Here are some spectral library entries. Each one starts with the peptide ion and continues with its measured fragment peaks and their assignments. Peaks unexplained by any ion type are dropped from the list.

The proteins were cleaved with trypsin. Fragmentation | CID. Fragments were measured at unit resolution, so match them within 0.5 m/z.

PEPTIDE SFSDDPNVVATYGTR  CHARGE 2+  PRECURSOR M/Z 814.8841
333.23	8	y3
496.38	7	y4
534.12	4	b5-H2O
552.04	18	b5
597.28	28	y5
598.33	2	y5 M+1
668.36	61	y6
669.49	2	y6 M+1
688.84	9	y13-H2O^2+
697.93	22	y13^2+
767.46	44	y7
768.47	2	y7 M+1
805.92	100	prec-H2O^2+
844.37	7	b8-H2O
862.24	34	b8
863.40	2	b8 M+1
866.49	5	y8
943.36	7	b9-H2O
961.30	33	b9
962.18	2	b9 M+1
1014.48	5	b10-H2O
1032.30	13	b10
1077.47	54	y10
1078.66	7	y10 M+1
1133.39	9	b11
1134.50	2	b11 M+1
1192.55	9	y11
1278.40	4	b12-H2O
1296.41	15	b12
1307.59	7	y12
1394.74	4	y13
1395.85	1	y13 M+1
1436.65	3	b14-H2O
1454.54	7	b14
Confidence in the match: 0.99

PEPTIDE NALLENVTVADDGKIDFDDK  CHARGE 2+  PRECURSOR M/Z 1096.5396
412.18	8	b4
524.30	24	y4 or b5-NH3
541.39	6	b5
638.40	8	b6-NH3
639.27	25	y5
640.36	8	y5 M+1
655.43	6	b6
737.43	18	b7-NH3
752.37	22	y6
753.42	11	y6 M+1
754.45	27	b7
755.40	10	b7 M+1
838.51	10	b8-NH3
855.61	9	b8
891.23	12	y16^2+
936.49	27	b9-H2O
937.48	84	y8
938.50	27	y8 M+1
954.61	17	b9
995.17	8	y18-H2O^2+
1004.31	30	y18^2+
1008.54	8	b10-NH3
1025.49	12	b10
1035.56	6	y9-NH3
1052.45	45	y9
1053.49	17	y9 M+1
1149.56	6	y10-H2O
1150.49	8	y10-NH3
1167.58	30	y10
1168.61	23	y10 M+1
1220.60	20	y11-H2O
1221.49	8	y11-H2O M+1
1238.58	100	y11
1239.68	64	y11 M+1
1255.73	6	b12
1337.65	40	y12
1338.68	17	y12 M+1
1420.77	7	y13-H2O
1438.76	91	y13
1439.65	66	y13 M+1
1537.88	16	y14
1538.85	11	y14 M+1
1553.92	18	b15
1554.82	16	b15 M+1
1634.76	6	y15-NH3
1635.68	6	y15-NH3 M+1
1651.67	33	y15
1652.83	16	y15 M+1
1668.93	23	b16
1669.86	18	b16 M+1
1780.82	13	y16
1781.82	8	y16 M+1
1815.93	7	b17
1816.82	6	b17 M+1
1893.95	8	y17
1894.97	7	y17 M+1
1930.98	17	b18
1931.93	18	b18 M+1
Confidence in the match: 0.99

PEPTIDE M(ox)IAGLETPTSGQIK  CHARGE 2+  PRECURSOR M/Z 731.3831
233.10	9	a2
260.29	3	y2
261.11	11	b2
332.20	18	b3
389.28	9	b4
445.36	7	y4
474.28	17	a5
502.32	27	b5
503.31	5	b5 M+1
532.44	12	y5
533.55	4	y5 M+1
601.55	10	y12^2+
615.53	4	y6-H2O
631.40	33	b6
632.52	10	b6 M+1
633.46	7	y6
713.57	27	y7-NH3
722.62	28	prec-H2O^2+
831.56	78	y8
832.59	34	y8 M+1
942.66	10	y9-H2O
960.60	100	y9
961.59	34	y9 M+1
1017.72	4	b10
1073.74	15	y10
1112.74	6	y11-H2O
1130.72	67	y11
1131.76	32	y11 M+1
1183.71	5	y12-H2O
1201.75	57	y12
1202.71	29	b12
1315.82	8	b13
1316.81	4	b13 M+1
Confidence in the match: 0.99

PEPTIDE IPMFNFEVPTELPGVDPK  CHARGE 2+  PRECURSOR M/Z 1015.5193
359.29	2	y3
489.29	2	b4
586.34	3	b5-NH3
603.41	6	b5
612.37	28	y6
613.30	5	y6 M+1
722.52	2	a6
725.46	10	y7
726.53	3	y7 M+1
733.40	4	b6-NH3
734.49	2	b6-NH3 M+1
750.41	7	b6
751.43	3	b6 M+1
862.29	9	b7-NH3
863.42	3	b7-NH3 M+1
879.41	14	b7
880.53	5	b7 M+1
950.61	7	a8
955.64	2	y9
959.02	11	y17^2+
961.49	16	b8-NH3
962.53	5	b8-NH3 M+1
978.51	45	b8
979.54	19	b8 M+1
1052.59	100	y10
1053.62	43	y10 M+1
1151.67	21	y11
1152.77	9	y11 M+1
1262.74	2	y12-H2O
1280.76	16	y12
1281.68	11	y12 M+1
1288.76	3	b11-NH3
1305.72	10	b11
1306.77	6	b11 M+1
1400.83	3	b12-H2O
1401.78	4	b12-NH3
1418.73	20	b12
1419.73	11	b12 M+1
1427.76	10	y13
1428.80	6	y13 M+1
1541.87	8	y14
1542.90	4	y14 M+1
1769.98	3	b16-NH3
1786.93	35	b16
1787.93	31	b16 M+1
Confidence in the match: 0.99